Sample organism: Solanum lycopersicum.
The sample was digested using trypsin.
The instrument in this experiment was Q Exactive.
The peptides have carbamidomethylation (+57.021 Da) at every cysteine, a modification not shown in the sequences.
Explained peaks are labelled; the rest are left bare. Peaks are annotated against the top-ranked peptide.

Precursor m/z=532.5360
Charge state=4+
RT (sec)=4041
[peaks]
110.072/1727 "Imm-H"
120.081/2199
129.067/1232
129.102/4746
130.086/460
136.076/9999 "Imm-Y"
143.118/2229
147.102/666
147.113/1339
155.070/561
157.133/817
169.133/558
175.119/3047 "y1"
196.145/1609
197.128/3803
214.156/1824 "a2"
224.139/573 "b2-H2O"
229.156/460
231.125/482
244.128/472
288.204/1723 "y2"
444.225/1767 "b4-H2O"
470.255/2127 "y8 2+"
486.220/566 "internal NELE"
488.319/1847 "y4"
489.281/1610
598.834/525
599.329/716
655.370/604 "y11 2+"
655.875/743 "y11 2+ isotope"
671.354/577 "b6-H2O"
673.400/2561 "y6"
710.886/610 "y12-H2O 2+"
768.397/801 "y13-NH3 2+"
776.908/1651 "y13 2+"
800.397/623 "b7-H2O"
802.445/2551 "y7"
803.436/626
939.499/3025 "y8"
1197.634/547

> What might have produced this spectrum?
1. QIYGLNELEKHEGQSILR, 99%

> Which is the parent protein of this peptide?
P-type Ca(2+) transporter (LOC101257236, A0A3Q7J1A8), residues 57 to 74.

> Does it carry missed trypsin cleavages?
The peptide has 1, after K10.